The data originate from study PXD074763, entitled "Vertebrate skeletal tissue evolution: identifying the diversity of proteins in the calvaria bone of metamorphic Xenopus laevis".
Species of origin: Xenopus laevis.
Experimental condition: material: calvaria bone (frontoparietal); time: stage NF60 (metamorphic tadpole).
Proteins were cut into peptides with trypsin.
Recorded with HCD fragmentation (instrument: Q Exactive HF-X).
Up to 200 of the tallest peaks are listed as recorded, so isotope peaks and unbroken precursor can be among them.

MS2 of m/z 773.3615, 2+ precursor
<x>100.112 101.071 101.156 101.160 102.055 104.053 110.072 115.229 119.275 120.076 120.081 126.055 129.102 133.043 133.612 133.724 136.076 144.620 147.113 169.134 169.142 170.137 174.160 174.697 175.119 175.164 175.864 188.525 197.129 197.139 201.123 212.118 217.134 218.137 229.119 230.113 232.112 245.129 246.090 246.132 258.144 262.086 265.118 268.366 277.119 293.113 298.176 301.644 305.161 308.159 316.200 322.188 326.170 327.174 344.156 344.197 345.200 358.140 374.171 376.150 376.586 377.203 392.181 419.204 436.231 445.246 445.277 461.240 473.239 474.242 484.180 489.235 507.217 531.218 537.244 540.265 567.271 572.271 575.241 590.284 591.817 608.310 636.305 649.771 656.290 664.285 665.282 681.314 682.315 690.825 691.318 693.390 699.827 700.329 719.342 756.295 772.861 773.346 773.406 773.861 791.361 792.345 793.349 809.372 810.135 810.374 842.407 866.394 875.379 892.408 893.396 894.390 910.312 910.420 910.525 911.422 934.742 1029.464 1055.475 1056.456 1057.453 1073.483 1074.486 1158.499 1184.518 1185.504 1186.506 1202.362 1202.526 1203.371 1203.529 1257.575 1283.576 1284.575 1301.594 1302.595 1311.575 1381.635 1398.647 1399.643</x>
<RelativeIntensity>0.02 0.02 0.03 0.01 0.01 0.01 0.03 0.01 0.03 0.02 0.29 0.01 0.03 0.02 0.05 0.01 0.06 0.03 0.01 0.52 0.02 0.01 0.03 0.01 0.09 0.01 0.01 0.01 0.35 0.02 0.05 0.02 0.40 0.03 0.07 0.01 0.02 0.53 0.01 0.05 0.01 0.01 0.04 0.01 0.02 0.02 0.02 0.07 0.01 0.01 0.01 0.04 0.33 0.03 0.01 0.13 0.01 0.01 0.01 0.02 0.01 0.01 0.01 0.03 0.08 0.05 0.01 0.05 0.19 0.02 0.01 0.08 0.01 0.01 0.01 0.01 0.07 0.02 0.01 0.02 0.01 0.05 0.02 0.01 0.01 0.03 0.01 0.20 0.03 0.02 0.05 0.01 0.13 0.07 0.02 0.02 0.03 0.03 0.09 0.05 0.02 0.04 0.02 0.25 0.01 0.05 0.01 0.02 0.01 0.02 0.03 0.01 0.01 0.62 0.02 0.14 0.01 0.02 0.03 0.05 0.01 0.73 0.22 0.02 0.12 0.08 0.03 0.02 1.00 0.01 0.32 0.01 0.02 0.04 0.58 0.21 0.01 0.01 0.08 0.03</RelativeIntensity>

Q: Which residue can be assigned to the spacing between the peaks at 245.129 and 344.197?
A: A difference of 99.068 is observed; it matches valine (V), residue mass 99.068.

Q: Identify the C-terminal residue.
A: R = arginine.

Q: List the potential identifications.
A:
1. FPVEYTQNMNFR (99%)

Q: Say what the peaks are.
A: 101.071 = Q immonium; 102.055 = E immonium; 104.053 = M immonium; 120.081 = F immonium; 136.076 = Y immonium; 169.134 = int. PV-28; 170.137 = int. PV-28 iso1; 175.119 = y1; 197.129 = int. PV; 201.123 = int. VE-28; 217.134 = a2; 218.137 = a2 iso1; 229.119 = int. VE; 230.113 = int. TQ; 245.129 = b2; 246.090 = int. NM; 246.132 = b2 iso1; 265.118 = int. YT; 293.113 = int. EY; 305.161 = y2-17; 308.159 = int. PVE-18; 316.200 = a3; 322.188 = y2; 326.170 = int. PVE; 327.174 = int. PVE iso1; 344.156 = int. TQN; 344.197 = b3; 345.200 = b3 iso1; 374.171 = int. VEY-18; 392.181 = int. VEY; 419.204 = y3-17; 436.231 = y3; 445.246 = a4; 473.239 = b4; 474.242 = b4 iso1; 489.235 = int. PVEY; 507.217 = int. YTQN; 537.244 = y8^2+; 567.271 = y4; 590.284 = int. PVEYT; 608.310 = a5; 636.305 = b5; 664.285 = y5-17; 681.314 = y5; 682.315 = y5 iso1; 690.825 = y11-18^2+; 691.318 = y11-17^2+; 699.827 = y11^2+; 700.329 = y11^2+ iso1; 719.342 = b6-18; 792.345 = y6-17; 793.349 = y6-17 iso1; 809.372 = y6; 810.374 = y6 iso1; 892.408 = y7-18; 893.396 = y7-17; 910.420 = y7; 911.422 = y7 iso1; 1055.475 = y8-18; 1056.456 = y8-17; 1057.453 = y8-17 iso1; 1073.483 = y8; 1074.486 = y8 iso1; 1184.518 = y9-18; 1185.504 = y9-17; 1186.506 = y9-17 iso1; 1202.526 = y9; 1203.529 = y9 iso1; 1283.576 = y10-18; 1284.575 = y10-17; 1301.594 = y10; 1302.595 = y10 iso1; 1398.647 = y11; 1399.643 = y11 iso1

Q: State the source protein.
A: LOC495373 protein (serpind1.S, Q4KLF2), residues 289 to 300 (shared; other genes: 4).

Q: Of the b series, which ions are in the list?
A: b2, b3, b4 and b5.

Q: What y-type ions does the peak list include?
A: y1, y2, y3, y4, y5, y6, y7, y8, y9, y10 and y11.

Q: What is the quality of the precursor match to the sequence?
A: theoretical_mz=773.3614; error=+0.2 ppm.